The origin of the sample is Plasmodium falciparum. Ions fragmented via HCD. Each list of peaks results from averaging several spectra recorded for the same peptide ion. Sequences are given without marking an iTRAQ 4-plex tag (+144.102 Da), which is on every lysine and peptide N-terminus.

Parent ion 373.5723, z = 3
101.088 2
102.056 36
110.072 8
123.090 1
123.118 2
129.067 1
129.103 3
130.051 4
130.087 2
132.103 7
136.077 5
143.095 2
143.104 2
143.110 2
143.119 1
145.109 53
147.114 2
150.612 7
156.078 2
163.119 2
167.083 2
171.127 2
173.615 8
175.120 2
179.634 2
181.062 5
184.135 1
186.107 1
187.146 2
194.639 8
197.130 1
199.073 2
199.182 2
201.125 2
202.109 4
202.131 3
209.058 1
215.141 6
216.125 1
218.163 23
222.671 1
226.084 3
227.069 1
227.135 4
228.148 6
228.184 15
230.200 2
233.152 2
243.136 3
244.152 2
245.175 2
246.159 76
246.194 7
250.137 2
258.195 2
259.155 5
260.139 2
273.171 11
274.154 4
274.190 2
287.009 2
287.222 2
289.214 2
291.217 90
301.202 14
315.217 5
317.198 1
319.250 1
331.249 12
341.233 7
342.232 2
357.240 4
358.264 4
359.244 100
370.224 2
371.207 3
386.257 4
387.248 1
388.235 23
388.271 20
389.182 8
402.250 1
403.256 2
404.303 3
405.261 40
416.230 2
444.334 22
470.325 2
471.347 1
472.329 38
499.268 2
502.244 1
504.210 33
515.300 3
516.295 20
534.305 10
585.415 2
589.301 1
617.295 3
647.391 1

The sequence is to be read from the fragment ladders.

Taking the precursor at m/z 373.5723 with its charge of 3+, we get a neutral mass of 1117.695 Da.

Reading from the C-terminal end, the y series starts at water plus a proton (19.018):
y1 291.217: +272.199 = K(+144.10)
y2 405.261: +114.044 = N
y3 534.305: +129.044 = E
y4 647.391: +113.086 = L/I
The last y ion falls 471.31 short of MH+, which corresponds to an unresolved gap

The b ladder begins at 1.007 (a proton) and is read from the N-terminus:
b1 246.159: +245.152 = T with the terminal +144.10
b2 359.244: +113.085 = L/I
b3 472.329: +113.085 = L/I
b4 585.415: +113.086 = L/I
From the end of the b ladder to the whole peptide (MH+, less water): 515.28 = an unresolved gap

Answer: the peptide is TLILENK, with calculated mass 1117.695 Da. Caveat: nothing in these steps tells L from I.

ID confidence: confident
Fragment assignments: y1 = 291.22, y2 = 405.26, y3 = 534.31, y4 = 647.39, b1 = 246.16, b2 = 359.24, b3 = 472.33, b4 = 585.42, y1-17 = 274.19, y2-18 = 387.25, y2-17 = 388.24, y3-18 = 516.30, b2-18 = 341.23, a1 = 218.16, a2 = 331.25, a3 = 444.33, int LE-28 = 215.14, int LE = 243.14, imm(E) = 102.06, whole tag = 145.11, b2-18 iso1 = 342.23